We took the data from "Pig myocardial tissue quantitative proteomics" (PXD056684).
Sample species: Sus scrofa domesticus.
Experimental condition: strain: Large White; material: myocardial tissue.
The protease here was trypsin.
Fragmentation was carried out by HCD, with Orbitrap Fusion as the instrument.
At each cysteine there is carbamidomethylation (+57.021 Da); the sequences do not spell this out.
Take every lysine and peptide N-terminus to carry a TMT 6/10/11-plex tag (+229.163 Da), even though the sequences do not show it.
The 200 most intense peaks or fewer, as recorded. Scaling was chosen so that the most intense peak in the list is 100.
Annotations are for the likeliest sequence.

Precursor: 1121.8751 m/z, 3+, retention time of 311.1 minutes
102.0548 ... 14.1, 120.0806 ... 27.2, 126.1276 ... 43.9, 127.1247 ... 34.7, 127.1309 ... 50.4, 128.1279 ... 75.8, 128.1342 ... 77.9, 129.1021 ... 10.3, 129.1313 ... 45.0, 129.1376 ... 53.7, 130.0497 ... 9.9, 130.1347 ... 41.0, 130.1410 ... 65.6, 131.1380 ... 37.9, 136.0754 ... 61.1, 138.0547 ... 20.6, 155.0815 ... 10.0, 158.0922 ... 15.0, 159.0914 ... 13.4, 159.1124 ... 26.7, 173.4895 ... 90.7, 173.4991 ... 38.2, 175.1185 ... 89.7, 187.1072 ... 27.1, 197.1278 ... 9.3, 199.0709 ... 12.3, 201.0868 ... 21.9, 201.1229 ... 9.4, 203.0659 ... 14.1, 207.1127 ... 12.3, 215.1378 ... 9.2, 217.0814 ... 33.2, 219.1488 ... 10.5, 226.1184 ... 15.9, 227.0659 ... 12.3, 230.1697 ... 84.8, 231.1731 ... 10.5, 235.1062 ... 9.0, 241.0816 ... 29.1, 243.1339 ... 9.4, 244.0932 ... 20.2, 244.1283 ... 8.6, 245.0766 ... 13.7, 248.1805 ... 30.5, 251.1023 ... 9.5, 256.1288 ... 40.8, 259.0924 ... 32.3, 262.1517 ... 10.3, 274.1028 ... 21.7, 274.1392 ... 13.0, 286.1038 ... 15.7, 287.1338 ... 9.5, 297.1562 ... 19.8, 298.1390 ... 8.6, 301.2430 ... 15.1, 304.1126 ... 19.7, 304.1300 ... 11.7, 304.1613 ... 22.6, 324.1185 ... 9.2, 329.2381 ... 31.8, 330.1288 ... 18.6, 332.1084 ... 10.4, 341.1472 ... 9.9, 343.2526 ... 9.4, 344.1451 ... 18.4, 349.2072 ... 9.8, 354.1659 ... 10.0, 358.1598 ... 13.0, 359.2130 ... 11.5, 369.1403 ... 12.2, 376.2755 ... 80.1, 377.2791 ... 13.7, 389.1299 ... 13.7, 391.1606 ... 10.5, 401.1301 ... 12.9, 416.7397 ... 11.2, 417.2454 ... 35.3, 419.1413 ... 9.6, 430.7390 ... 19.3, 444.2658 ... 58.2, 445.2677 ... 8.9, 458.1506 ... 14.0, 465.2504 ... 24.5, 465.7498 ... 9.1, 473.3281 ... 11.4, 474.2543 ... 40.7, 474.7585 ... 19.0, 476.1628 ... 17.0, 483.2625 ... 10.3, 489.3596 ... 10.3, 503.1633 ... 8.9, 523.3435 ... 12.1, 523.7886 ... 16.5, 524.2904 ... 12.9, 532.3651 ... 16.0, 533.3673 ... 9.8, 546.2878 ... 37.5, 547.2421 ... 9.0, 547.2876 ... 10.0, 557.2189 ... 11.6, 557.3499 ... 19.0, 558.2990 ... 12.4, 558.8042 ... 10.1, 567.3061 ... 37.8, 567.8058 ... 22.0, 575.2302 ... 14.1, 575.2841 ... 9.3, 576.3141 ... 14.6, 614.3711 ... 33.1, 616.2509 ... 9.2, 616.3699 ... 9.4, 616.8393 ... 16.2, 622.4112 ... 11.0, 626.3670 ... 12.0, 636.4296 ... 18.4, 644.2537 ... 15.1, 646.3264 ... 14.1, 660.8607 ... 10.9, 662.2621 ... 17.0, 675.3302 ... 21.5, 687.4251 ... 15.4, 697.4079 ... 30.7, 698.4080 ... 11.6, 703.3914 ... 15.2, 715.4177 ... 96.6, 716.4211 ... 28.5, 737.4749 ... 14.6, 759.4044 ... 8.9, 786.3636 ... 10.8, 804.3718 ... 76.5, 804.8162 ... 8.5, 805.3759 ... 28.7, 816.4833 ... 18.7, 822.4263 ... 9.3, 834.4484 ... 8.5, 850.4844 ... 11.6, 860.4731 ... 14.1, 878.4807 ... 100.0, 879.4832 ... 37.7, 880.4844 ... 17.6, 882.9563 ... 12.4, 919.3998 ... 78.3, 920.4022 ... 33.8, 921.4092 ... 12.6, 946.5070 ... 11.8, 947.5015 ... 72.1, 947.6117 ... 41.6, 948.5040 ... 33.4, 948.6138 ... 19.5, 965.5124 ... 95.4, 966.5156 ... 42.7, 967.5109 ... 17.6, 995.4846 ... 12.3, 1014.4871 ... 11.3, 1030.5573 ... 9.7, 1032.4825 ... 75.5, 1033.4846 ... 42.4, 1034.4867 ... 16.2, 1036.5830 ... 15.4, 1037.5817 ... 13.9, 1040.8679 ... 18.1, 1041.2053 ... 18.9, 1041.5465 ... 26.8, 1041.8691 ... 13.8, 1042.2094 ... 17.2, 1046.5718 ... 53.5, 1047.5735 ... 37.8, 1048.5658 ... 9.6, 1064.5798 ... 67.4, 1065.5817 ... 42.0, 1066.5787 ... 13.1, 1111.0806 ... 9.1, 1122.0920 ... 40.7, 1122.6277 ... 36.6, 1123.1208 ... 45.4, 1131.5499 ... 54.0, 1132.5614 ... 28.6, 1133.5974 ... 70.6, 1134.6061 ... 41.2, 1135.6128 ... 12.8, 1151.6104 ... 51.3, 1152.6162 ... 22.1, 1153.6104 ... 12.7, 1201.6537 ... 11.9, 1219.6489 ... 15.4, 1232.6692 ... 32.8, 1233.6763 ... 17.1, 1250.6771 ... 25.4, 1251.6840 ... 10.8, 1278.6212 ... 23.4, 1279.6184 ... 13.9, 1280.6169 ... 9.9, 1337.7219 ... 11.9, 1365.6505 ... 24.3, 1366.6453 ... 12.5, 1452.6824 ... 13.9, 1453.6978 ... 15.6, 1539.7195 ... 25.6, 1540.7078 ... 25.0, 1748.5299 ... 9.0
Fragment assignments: 102.0548 = Imm-E, 120.0806 = Imm-F, 126.1276 = reporter ion, 127.1247 = reporter ion, 127.1309 = reporter ion, 128.1279 = reporter ion, 128.1342 = reporter ion, 129.1313 = reporter ion, 129.1376 = reporter ion, 130.1347 = reporter ion, 130.1410 = reporter ion, 131.1380 = reporter ion, 136.0754 = Imm-Y, 158.0922 = y(1)-NH3, 159.1124 = int SV-CO, 175.1185 = y(1), 187.1072 = int SV, 199.0709 = int DT-H2O, 203.0659 = int SD, 207.1127 = int SF-CO, 215.1378 = int EL-CO, 217.0814 = int DT, 226.1184 = int GVS-H2O, 227.0659 = int DE-H2O, 230.1697 = tag ion, 231.1731 = tag ion+i, 235.1062 = int SF, 241.0816 = int EE-H2O, 243.1339 = int EL, 244.1283 = int GVS, 245.0766 = int DE, 251.1023 = int YS, 256.1288 = int SVS-H2O, 259.0924 = int EE, 274.1028 = int TDG, 274.1392 = int SVS, 286.1038 = int SDT-H2O, 287.1338 = y(2)-NH3, 301.2430 = a(1), 304.1126 = int SDT, 304.1613 = y(2), 329.2381 = b(1), 332.1084 = int DTD, 358.1598 = int LDE, 389.1299 = int DTDG, 417.2454 = y(3), 419.1413 = int SDTD, 444.2658 = b(2), 445.2677 = b(2)+i, 503.1633 = int DEEE, 546.2878 = y(4), 547.2876 = y(4)+i, 557.3499 = b(3), 614.3711 = b(4), 675.3302 = y(5), 687.4251 = a(5), 697.4079 = b(5)-H2O, 698.4080 = b(5)-H2O+i, 715.4177 = b(5), 716.4211 = b(5)+i, 786.3636 = y(6)-H2O, 804.3718 = y(6), 805.3759 = y(6)+i, 850.4844 = a(6), 860.4731 = b(6)-H2O, 878.4807 = b(6), 879.4832 = b(6)+i, 880.4844 = b(6)+2i, 919.3998 = y(7), 920.4022 = y(7)+i, 921.4092 = y(7)+2i, 947.5015 = b(7)-H2O, 948.5040 = b(7)-H2O+i, 965.5124 = b(7), 966.5156 = b(7)+i, 967.5109 = b(7)+2i, 1032.4825 = y(8), 1033.4846 = y(8)+i, 1034.4867 = y(8)+2i, 1036.5830 = a(8), 1037.5817 = a(8)+i, 1046.5718 = b(8)-H2O, 1047.5735 = b(8)-H2O+i, 1064.5798 = b(8), 1065.5817 = b(8)+i, 1066.5787 = b(8)+2i, 1131.5499 = y(9), 1132.5614 = y(9)+i, 1133.5974 = b(9)-H2O, 1134.6061 = b(9)-H2O+i, 1135.6128 = b(9)-H2O+2i, 1151.6104 = b(9), 1152.6162 = b(9)+i, 1153.6104 = b(9)+2i, 1232.6692 = b(10)-H2O, 1233.6763 = b(10)-H2O+i, 1250.6771 = b(10), 1251.6840 = b(10)+i, 1278.6212 = y(10), 1279.6184 = y(10)+i, 1280.6169 = y(10)+2i, 1337.7219 = b(11), 1365.6505 = y(11), 1366.6453 = y(11)+i, 1452.6824 = y(12), 1453.6978 = y(12)+i, 1539.7195 = y(13)
Top hit: VDLGTYSVSVSDTDGVSSSFVLDEEELER 0.99
Modified residues: only the fixed ones | Molecular formula: C141[13C]4H228N33[15N]O57 | Calculated mass: 3362.6092 Da | Precursor error: -1.7 ppm | Bond coverage: 24 of 28 | Neutral mass: 3362.603 Da | Order taken from the database: D12-V16
Probable co-eluting peptide: LLCSITGGTSPAQWEDITGTTPLTFIK (3+), giving 376.2755 = y(1), 489.3596 = y(2), 616.3699 = b(3), 636.4296 = y(3), 737.4749 = y(4), 816.4833 = b(5), 947.6117 = y(6), 1219.6489 = b(10)